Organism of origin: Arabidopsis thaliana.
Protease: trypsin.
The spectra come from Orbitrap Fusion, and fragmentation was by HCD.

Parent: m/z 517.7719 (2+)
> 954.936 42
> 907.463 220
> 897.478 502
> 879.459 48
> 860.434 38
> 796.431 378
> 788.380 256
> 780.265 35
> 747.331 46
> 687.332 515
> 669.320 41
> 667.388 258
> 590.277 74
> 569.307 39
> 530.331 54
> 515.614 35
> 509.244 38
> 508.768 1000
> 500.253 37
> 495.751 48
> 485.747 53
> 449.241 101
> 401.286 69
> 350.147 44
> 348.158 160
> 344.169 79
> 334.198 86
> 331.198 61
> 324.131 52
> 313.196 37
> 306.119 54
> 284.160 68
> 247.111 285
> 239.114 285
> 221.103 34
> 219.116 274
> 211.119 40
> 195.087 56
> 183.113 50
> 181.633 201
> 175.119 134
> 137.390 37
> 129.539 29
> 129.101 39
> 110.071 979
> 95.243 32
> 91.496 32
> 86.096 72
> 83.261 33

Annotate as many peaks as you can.
Imm-L/I	86.10
Imm-H	110.07
y1	175.12
a2	211.12
b2-H2O	221.10
b2	239.11
y5++	334.20
b3-H2O	350.15
y3	401.29
y7++	449.24
prec-H2O++	508.77
y4	530.33
y5	667.39
y6	796.43
b7	860.43
y7-H2O	879.46
y7	897.48

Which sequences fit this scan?
  HTEHELLR (very high, 99%)

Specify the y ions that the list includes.
y1, y3, y4, y5, y6 and y7.

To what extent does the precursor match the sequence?
The expected m/z is 517.7725, making the error -1.2 ppm.

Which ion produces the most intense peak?
The ion at m/z 508.768 is prec-H2O++, corresponding to the whole peptide after loss of water.

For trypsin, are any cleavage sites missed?
Count: 0.